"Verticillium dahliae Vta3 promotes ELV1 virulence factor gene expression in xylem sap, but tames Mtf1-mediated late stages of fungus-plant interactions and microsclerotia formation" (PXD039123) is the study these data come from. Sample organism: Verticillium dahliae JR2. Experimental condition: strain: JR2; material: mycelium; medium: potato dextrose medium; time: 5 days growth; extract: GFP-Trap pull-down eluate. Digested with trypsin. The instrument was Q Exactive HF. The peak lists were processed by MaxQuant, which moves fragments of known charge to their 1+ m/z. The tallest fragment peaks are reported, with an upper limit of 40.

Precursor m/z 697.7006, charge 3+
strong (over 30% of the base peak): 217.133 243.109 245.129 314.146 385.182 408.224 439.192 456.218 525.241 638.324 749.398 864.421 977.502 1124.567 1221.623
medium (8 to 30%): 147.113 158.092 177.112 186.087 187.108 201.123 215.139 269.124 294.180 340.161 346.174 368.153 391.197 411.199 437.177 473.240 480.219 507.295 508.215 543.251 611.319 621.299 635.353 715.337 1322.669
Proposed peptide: [Carbamidomethyl]-AGGAAASLITPFLDNQVNFK, 0.75; other, 0.25
Assignments: y1 147.113, y2 294.180, y3 408.224, y4 507.295, y5 635.353, y6 749.398, y7 864.421, y8 977.502, y9 1124.567, y10 1221.623, y10^2 611.319, y11 1322.669, b2 186.087, b3 243.109, b4 314.146, b5 385.182, b6 456.218, b7 543.251, y3-NH3 391.197, b7-H2O 525.241, b8-H2O 638.324, a2 158.092, int(SL) 201.123, int(IT) 215.139, int(PF-CO) 217.133, int(PF) 245.129, int(TPF) 346.174, int(PFLD) 473.240, int(PFLDNQ) 715.337